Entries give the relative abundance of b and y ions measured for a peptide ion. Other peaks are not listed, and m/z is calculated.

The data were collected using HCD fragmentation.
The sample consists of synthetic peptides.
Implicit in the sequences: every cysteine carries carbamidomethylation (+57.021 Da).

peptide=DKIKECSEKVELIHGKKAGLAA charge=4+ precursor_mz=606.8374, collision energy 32
[
#1 161.0921(4587) y(2)+
#2 244.1292(5586) b(2)+
#3 357.2133(3425) b(3)+
#4 358.2267(1439) y(8)++
#5 426.7561(6494) y(9)++
#6 485.3082(575) b(4)+
#7 495.7317(583) b(8)++
#8 530.3297(824) y(6)+
#9 539.8402(1289) y(11)++
#10 570.6345(1147) b(14)+++
#11 604.3615(2773) y(12)++
#12 609.3134(1097) b(10)++
#13 614.3508(907) b(5)+
#14 647.3472(1552) y(18)+++
#15 653.8957(2622) y(13)++
#16 673.8347(1396) b(11)++
#17 690.0455(8394) y(19)+++
#18 698.7174(1682) b(18)+++
#19 715.4461(5366) y(8)+
#20 717.9432(1243) y(14)++
#21 727.7402(10000) y(20)+++
#22 730.3767(4956) b(12)++
#23 755.4193(3269) b(20)+++
#24 779.0983(964) b(21)+++
#25 786.9187(2120) b(13)++
#26 852.5050(2744) y(9)+
#27 905.9958(812) y(17)++
#28 970.5172(2047) y(18)++
#29 990.4561(1025) b(8)+
]

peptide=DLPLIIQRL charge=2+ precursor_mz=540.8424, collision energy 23
[
#1 132.1019(16) y(1)+
#2 229.1183(451) b(2)+
#3 288.2030(129) y(2)+
#4 326.1711(298) b(3)+
#5 416.2616(329) y(3)+
#6 426.7869(10000) y(7)++
#7 439.2551(387) b(4)+
#8 475.2951(85) b(8)++
#9 483.3289(45) y(8)++
#10 529.3456(1034) y(4)+
#11 552.3392(306) b(5)+
#12 642.4297(940) y(5)+
#13 665.4232(70) b(6)+
#14 755.5138(318) y(6)+
#15 793.4818(14) b(7)+
#16 852.5665(1201) y(7)+
#17 949.5829(29) b(8)+
]

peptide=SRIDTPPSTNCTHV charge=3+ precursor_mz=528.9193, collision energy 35
[
#1 255.1452(2372) y(2)+
#2 287.1532(511) b(5)++
#3 335.6796(822) b(6)++
#4 356.1928(781) y(3)+
#5 458.2031(406) y(8)++
#6 472.2514(5181) b(4)+
#7 506.7295(621) y(9)++
#8 516.2235(585) y(4)+
#9 573.2991(10000) b(5)+
#10 630.2664(877) y(5)+
#11 670.3519(275) b(6)+
#12 731.3141(849) y(6)+
#13 818.3461(1278) y(7)+
#14 854.4366(235) b(8)+
#15 915.3989(1794) y(8)+
]

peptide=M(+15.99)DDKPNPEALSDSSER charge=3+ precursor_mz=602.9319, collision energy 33
[
#1 175.1190(1028) y(1)+
#2 263.0696(708) b(2)+
#3 304.1616(121) y(2)+
#4 359.1472(186) b(6)++
#5 378.0966(594) b(3)+
#6 391.1936(412) y(3)+
#7 397.1880(232) y(7)++
#8 407.6736(1058) b(7)++
#9 472.1949(2472) b(8)++
#10 478.2256(3809) y(4)+
#11 506.1915(239) b(4)+
#12 507.7135(2152) b(9)++
#13 545.7542(1165) y(10)++
#14 564.2555(128) b(10)++
#15 593.2526(3315) y(5)+
#16 607.7715(136) b(11)++
#17 651.3021(180) y(12)++
#18 680.2845(10000) y(6)+
#19 715.3495(192) y(13)++
#20 717.2872(2467) b(6)+
#21 772.8630(286) y(14)++
#22 793.3687(4636) y(7)+
#23 830.3765(414) y(15)++
#24 864.4058(6680) y(8)+
#25 943.3826(466) b(8)+
#26 993.4484(764) y(9)+
#27 1014.4197(1387) b(9)+
#28 1090.5011(637) y(10)+
#29 1301.5968(158) y(12)+
]

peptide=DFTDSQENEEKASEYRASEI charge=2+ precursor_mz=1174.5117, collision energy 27
[
#1 263.1026(1271) b(2)+
#2 364.1503(544) b(3)+
#3 479.1772(757) b(4)+
#4 566.2093(589) b(5)+
#5 575.3148(867) y(5)+
#6 694.2679(938) b(6)+
#7 738.3781(3257) y(6)+
#8 823.3104(1283) b(7)+
#9 867.4207(1431) y(7)+
#10 891.9106(1493) y(15)++
#11 935.4267(10000) y(16)++
#12 954.4527(4062) y(8)+
#13 965.4085(1142) b(16)++
#14 992.9402(2123) y(17)++
#15 1000.9271(1236) b(17)++
#16 1025.4899(4851) y(9)+
#17 1043.4640(4331) y(18)++
#18 1044.4431(1161) b(18)++
#19 1066.3960(1058) b(9)+
#20 1108.9644(4700) b(19)++
#21 1116.9982(5879) y(19)++
#22 1153.5848(2336) y(10)+
#23 1282.6273(1332) y(11)+
#24 1394.5707(689) b(12)+
#25 1411.6699(487) y(12)+
]

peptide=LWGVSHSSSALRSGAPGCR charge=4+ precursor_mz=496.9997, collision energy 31
[
#1 175.1190(1042) y(1)+
#2 245.1156(200) y(4)++
#3 300.1707(1259) b(2)+
#4 435.8824(117) y(13)+++
#5 481.5688(2629) y(14)+++
#6 489.2238(897) y(4)+
#7 510.5794(3508) y(15)+++
#8 543.6022(632) y(16)+++
#9 562.6094(10000) y(17)+++
#10 563.2880(3872) b(11)++
#11 566.2880(894) y(11)++
#12 609.8040(3474) y(12)++
#13 617.2824(127) y(6)+
#14 624.6358(4124) y(18)+++
#15 641.3386(439) b(12)++
#16 653.3201(8496) y(13)++
#17 704.3145(536) y(7)+
#18 721.8495(2793) y(14)++
#19 765.3655(4128) y(15)++
#20 814.8997(330) y(16)++
#21 843.4105(848) y(17)++
]

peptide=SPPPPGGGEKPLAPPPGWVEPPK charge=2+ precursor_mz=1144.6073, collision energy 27
[
#1 185.0921(453) b(2)+
#2 282.1448(241) b(3)+
#3 341.2183(2803) y(3)+
#4 470.2609(326) y(4)+
#5 904.4523(212) b(10)+
#6 974.5018(625) b(20)++
#7 1004.0386(420) y(20)++
#8 1023.0282(272) b(21)++
#9 1052.5649(10000) y(21)++
#10 1101.0913(869) y(22)++
#11 1103.5884(2527) y(10)+
#12 1174.6255(248) y(11)+
#13 1185.6262(1869) b(13)+
#14 1384.7623(690) y(13)+
#15 1910.0171(217) y(19)+
#16 1947.9963(1111) b(20)+
]

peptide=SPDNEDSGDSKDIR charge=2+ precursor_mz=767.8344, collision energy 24
[
#1 175.1190(493) y(1)+
#2 185.0921(295) b(2)+
#3 288.2030(10000) y(2)+
#4 300.1190(388) b(3)+
#5 403.2299(421) y(3)+
#6 414.1619(626) b(4)+
#7 543.2045(840) b(5)+
#8 618.2786(1470) y(11)++
#9 618.3569(1549) y(5)+
#10 658.2314(1493) b(6)+
#11 675.7921(2467) y(12)++
#12 724.3184(1571) y(13)++
#13 733.3839(208) y(6)+
#14 745.2635(246) b(7)+
#15 790.4053(692) y(7)+
#16 877.4374(1750) y(8)+
#17 917.3119(1024) b(9)+
#18 992.4644(1587) y(9)+
#19 1121.5070(605) y(10)+
#20 1132.4388(260) b(11)+
#21 1235.5498(456) y(11)+
#22 1247.4658(5659) b(12)+
#23 1350.5768(469) y(12)+
#24 1360.5499(324) b(13)+
]

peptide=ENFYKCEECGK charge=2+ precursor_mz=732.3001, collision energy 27
[
#1 147.1128(1304) y(1)+
#2 204.1343(3674) y(2)+
#3 244.0928(7417) b(2)+
#4 364.1649(5635) y(3)+
#5 391.1612(6094) b(3)+
#6 455.6915(1155) y(7)++
#7 493.2075(2627) y(4)+
#8 537.2231(2231) y(8)++
#9 550.7213(43) b(8)++
#10 554.2245(956) b(4)+
#11 610.7574(7129) y(9)++
#12 622.2501(2380) y(5)+
#13 630.7366(40) b(9)++
#14 667.7788(5244) y(10)++
#15 682.3195(282) b(5)+
#16 782.2808(10000) y(6)+
#17 842.3502(588) b(6)+
#18 910.3757(6768) y(7)+
#19 971.3928(690) b(7)+
#20 1073.4391(5024) y(8)+
#21 1100.4353(993) b(8)+
#22 1220.5074(1880) y(9)+
#23 1260.4659(452) b(9)+
#24 1317.4874(442) b(10)+
#25 1334.5504(91) y(10)+
]

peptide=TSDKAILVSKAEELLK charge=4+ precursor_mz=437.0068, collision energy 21
[
#1 147.1128(490) y(1)+
#2 189.0870(693) b(2)+
#3 252.1266(134) b(5)++
#4 260.1969(207) y(2)+
#5 304.1139(50) b(3)+
#6 308.6687(454) b(6)++
#7 339.5377(748) y(9)+++
#8 365.2107(618) b(7)++
#9 373.2809(194) y(3)+
#10 377.2324(1183) y(10)+++
#11 414.7449(70) b(8)++
#12 414.9271(111) y(11)+++
#13 415.7527(577) y(7)++
#14 432.2089(422) b(4)+
#15 459.2687(4795) y(8)++
#16 481.3045(369) y(13)+++
#17 502.3235(181) y(4)+
#18 503.2460(1500) b(5)+
#19 508.8029(10000) y(9)++
#20 519.6468(3726) y(14)+++
#21 548.6575(7783) y(15)+++
#22 565.3450(7134) y(10)++
#23 616.3301(3647) b(6)+
#24 621.8870(419) y(11)++
#25 631.3661(220) y(5)+
#26 657.4056(469) y(12)++
#27 686.8696(150) b(13)++
#28 702.4033(960) y(6)+
#29 721.4531(91) y(13)++
#30 729.4141(1094) b(7)+
#31 743.4116(188) b(14)++
#32 828.4825(79) b(8)+
#33 830.4982(227) y(7)+
#34 917.5302(518) y(8)+
]

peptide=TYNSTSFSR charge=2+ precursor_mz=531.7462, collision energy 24
[
#1 175.1190(116) y(1)+
#2 262.1510(251) y(2)+
#3 265.1183(3821) b(2)+
#4 342.6692(21) y(6)++
#5 379.1612(626) b(3)+
#6 399.6907(268) y(7)++
#7 409.2194(357) y(3)+
#8 466.1932(285) b(4)+
#9 481.2223(434) y(8)++
#10 496.2514(1199) y(4)+
#11 567.2409(45) b(5)+
#12 597.2991(1440) y(5)+
#13 654.2729(14) b(6)+
#14 684.3311(2639) y(6)+
#15 798.3741(10000) y(7)+
#16 961.4374(218) y(8)+
]